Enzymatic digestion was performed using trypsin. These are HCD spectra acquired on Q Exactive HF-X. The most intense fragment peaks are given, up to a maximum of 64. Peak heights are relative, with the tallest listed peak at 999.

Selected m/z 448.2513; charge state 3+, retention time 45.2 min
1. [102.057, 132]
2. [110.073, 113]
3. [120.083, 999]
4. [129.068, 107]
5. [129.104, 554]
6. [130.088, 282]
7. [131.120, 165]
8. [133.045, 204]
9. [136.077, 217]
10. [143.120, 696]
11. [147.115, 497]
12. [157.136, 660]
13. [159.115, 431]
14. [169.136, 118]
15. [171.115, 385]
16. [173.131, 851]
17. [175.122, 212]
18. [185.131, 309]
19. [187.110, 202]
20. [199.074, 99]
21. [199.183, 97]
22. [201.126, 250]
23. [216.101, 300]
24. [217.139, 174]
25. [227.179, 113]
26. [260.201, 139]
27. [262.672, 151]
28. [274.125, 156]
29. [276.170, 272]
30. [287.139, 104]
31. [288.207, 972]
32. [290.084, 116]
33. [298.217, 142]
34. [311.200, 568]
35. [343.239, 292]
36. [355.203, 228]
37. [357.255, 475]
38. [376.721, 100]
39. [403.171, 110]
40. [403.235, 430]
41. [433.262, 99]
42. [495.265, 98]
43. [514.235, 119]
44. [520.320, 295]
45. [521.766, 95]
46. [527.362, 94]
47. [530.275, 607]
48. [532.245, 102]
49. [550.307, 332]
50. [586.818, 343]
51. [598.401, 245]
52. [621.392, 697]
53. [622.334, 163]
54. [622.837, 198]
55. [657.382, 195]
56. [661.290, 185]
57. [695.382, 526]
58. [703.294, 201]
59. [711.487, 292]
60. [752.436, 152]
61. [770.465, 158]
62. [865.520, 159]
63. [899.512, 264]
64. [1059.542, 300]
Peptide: VALC(cam)EIHYPLK
Est. probability: 0.99
Elemental formula: C62H99N15O16S | Precursor mass error: +15.3 ppm | Backbone bonds with an ion: 10 of 10 | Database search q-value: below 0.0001 | Protein match: RNA-binding protein (CKN69_12105, A0A2R8A199) | Precursor neutral mass: 1341.732 Da | Residues the ladder does not order: none
Ions assigned:
1. [102.057, 132] <E immonium>
2. [110.073, 113] <H immonium>
3. [120.083, 999] <unknown>
4. [129.068, 107] <unknown>
5. [129.104, 554] <y1-H2O>
6. [130.088, 282] <y1-NH3>
7. [131.120, 165] <unknown>
8. [133.045, 204] <C(cam) immonium>
9. [136.077, 217] <Y immonium>
10. [143.120, 696] <a2>
11. [147.115, 497] <y1>
12. [157.136, 660] <unknown>
13. [159.115, 431] <unknown>
14. [169.136, 118] <unknown>
15. [171.115, 385] <b2>
16. [173.131, 851] <unknown>
17. [175.122, 212] <unknown>
18. [185.131, 309] <unknown>
19. [187.110, 202] <unknown>
20. [199.074, 99] <unknown>
21. [199.183, 97] <unknown>
22. [201.126, 250] <unknown>
23. [216.101, 300] <unknown>
24. [217.139, 174] <unknown>
25. [227.179, 113] <unknown>
26. [260.201, 139] <y2>
27. [262.672, 151] <unknown>
28. [274.125, 156] <unknown>
29. [276.170, 272] <unknown>
30. [287.139, 104] <unknown>
31. [288.207, 972] <unknown>
32. [290.084, 116] <unknown>
33. [298.217, 142] <unknown>
34. [311.200, 568] <unknown>
35. [343.239, 292] <unknown>
36. [355.203, 228] <unknown>
37. [357.255, 475] <y3>
38. [376.721, 100] <unknown>
39. [403.171, 110] <int. LC(cam)E>
40. [403.235, 430] <unknown>
41. [433.262, 99] <unknown>
42. [495.265, 98] <unknown>
43. [514.235, 119] <unknown>
44. [520.320, 295] <y4>
45. [521.766, 95] <y8-NH3^2>
46. [527.362, 94] <unknown>
47. [530.275, 607] <y8^2>
48. [532.245, 102] <unknown>
49. [550.307, 332] <unknown>
50. [586.818, 343] <y9^2>
51. [598.401, 245] <unknown>
52. [621.392, 697] <unknown>
53. [622.334, 163] <y10^2>
54. [622.837, 198] <y10^2 M+1>
55. [657.382, 195] <y5>
56. [661.290, 185] <unknown>
57. [695.382, 526] <unknown>
58. [703.294, 201] <unknown>
59. [711.487, 292] <unknown>
60. [752.436, 152] <unknown>
61. [770.465, 158] <y6>
62. [865.520, 159] <unknown>
63. [899.512, 264] <y7>
64. [1059.542, 300] <y8>